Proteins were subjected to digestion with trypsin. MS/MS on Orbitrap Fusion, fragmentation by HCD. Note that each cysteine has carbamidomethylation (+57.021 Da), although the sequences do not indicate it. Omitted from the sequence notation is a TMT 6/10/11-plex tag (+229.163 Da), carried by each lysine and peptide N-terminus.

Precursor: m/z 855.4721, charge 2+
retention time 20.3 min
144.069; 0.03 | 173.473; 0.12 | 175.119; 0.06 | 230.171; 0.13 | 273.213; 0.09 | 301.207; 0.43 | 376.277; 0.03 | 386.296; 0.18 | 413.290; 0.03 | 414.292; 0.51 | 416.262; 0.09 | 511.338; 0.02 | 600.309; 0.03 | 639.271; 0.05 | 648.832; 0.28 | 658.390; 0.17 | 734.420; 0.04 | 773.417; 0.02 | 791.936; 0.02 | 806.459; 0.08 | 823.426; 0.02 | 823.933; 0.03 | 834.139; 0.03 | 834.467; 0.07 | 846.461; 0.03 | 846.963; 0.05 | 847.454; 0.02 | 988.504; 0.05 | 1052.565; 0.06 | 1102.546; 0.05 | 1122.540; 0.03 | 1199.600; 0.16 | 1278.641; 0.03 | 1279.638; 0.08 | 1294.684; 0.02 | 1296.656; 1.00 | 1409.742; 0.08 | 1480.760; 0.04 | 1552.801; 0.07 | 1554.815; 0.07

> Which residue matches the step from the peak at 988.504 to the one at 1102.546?
The step is 114.042; asparagine (N) has residue mass 114.043 and matches it.

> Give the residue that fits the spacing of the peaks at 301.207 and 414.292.
The residue mass of leucine or isoleucine (L/I) is 113.084, which matches the gap of 113.085.

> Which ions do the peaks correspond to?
{"y1 +R": 175.119, "y4 +AGI": 416.262, "y6 +LE": 658.390, "y7 +D": 773.417, "y9 +SQ": 988.504, "y10 +N": 1102.546, "y11 +P": 1199.600, "y11(2+)": 600.309, "y12 +P": 1296.656, "y12(2+)": 648.832, "y13 +I": 1409.742, "b1 +A": 301.207, "b2 +I": 414.292, "b8": 1052.565, "b10 +LE": 1294.684, "y12-18": 1278.641, "y12-17": 1279.638, "a1": 273.213, "a2": 386.296, "p-18(2+)": 846.461, "p-17(2+)": 846.963, "int PPNSQD": 639.271, "intact tag": 230.171}

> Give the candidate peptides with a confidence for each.
AIPPNSQDLEAGIR 99%